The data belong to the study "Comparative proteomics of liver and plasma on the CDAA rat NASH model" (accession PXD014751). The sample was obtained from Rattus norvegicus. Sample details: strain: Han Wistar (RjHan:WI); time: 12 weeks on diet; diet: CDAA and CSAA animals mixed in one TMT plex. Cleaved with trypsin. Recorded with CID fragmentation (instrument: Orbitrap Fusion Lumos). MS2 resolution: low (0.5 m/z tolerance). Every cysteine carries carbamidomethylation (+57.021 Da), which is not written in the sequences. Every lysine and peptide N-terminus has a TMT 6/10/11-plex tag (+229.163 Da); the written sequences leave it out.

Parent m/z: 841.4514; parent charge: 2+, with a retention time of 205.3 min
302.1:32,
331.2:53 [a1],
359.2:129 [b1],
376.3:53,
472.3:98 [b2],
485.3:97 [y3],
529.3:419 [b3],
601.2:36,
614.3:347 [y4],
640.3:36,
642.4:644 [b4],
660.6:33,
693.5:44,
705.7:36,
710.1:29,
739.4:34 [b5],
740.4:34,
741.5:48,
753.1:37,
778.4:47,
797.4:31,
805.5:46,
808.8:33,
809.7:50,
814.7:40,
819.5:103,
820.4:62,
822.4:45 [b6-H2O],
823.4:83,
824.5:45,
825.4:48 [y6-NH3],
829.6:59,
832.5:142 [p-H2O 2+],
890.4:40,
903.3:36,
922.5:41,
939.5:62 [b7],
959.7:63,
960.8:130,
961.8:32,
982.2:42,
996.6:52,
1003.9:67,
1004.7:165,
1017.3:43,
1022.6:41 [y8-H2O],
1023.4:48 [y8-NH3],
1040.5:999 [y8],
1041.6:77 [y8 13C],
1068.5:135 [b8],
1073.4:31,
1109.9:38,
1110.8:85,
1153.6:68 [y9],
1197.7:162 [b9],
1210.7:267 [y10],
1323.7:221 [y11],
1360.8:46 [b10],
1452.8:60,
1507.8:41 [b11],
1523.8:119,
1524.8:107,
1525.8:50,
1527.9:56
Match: ELGIPTVEEYFR, probability 0.99
Modified residues: only the fixed ones
Elemental formula: C75[13C]4H121N16[15N]O23
Calculated mass: 1680.8926 Da
Mass error: -2.6 ppm
Matched intensity: 65%
Backbone bonds with an ion: 10 of 11
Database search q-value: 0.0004
Observed mass: 1680.888 Da